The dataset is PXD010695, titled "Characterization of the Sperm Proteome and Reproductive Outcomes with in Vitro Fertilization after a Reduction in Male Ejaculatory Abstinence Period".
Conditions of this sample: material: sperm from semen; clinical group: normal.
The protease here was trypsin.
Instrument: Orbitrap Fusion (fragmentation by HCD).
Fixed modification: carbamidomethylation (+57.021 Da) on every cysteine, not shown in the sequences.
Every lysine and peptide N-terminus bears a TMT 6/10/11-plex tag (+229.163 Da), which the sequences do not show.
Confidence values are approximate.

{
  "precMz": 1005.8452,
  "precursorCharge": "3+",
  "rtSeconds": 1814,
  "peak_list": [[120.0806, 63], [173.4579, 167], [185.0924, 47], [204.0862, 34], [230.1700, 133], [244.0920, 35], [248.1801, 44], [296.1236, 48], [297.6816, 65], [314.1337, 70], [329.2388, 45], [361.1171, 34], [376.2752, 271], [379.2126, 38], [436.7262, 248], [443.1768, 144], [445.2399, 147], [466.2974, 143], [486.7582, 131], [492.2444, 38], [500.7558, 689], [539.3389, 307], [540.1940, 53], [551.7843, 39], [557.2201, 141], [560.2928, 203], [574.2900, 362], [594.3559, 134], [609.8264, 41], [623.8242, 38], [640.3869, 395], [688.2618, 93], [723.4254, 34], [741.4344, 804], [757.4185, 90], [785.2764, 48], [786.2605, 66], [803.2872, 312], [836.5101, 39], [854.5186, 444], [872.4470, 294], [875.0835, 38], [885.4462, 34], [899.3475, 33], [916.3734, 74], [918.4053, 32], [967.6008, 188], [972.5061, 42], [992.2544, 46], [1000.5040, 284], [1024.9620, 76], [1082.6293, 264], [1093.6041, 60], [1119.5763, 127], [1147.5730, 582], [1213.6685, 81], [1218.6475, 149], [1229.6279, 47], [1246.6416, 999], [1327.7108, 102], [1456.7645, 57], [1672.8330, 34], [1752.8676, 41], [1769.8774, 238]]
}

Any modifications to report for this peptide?
No, nothing to report.

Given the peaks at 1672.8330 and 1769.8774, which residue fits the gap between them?
Gap: 97.0444 | Match: proline (P) | Residue mass: 97.0528

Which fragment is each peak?
ion	m/z
y1	376.2752
y2	539.3389
y3	640.3869
y4	741.4344
y5	854.5186
y6	967.6008
y7	1082.6293
y8	1213.6685
y9	1327.7108
y10	1456.7645
y12	1672.8330
y13	1769.8774
y13 2+	885.4462
b1	329.2388
b2	466.2974
b3	594.3559
b3 2+	297.6816
b4	757.4185
b4 2+	379.2126
b5	872.4470
b5 2+	436.7262
b6	1000.5040
b6 2+	500.7558
b7	1147.5730
b7 2+	574.2900
b8	1246.6416
b8 2+	623.8242
b15 2+	1024.9620
y4-H2O	723.4254
y5-H2O	836.5101
y13-NH3	1752.8676
b6-NH3 2+	492.2444
a6	972.5061
a7	1119.5763
a8	1218.6475
int(PS)	185.0924
int(DQ)	244.0920
int(PSE-H2O)	296.1236
int(PSE)	314.1337
int(NMD)	361.1171
int(PSEE)	443.1768
int(PSEEN)	557.2201
int(PSEENM)	688.2618
immonium F	120.0806
intact tag	230.1700

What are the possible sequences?
VHQYDQFVPSEENMDLLTTYK
Certainty: 99%

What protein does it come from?
Stabilizer of axonemal microtubules 1 (SAXO1, Q8IYX7), residues 86 to 106.

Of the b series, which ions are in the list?
b1, b2, b3, b4, b5, b6, b7, b8 and b15.

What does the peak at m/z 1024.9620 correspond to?
m/z: 1024.9620 | Ion: b15 2+ | Description: the first 15 residues (VHQYDQFVPSEENMD), charge 2+

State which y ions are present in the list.
y1, y2, y3, y4, y5, y6, y7, y8, y9, y10, y12 and y13.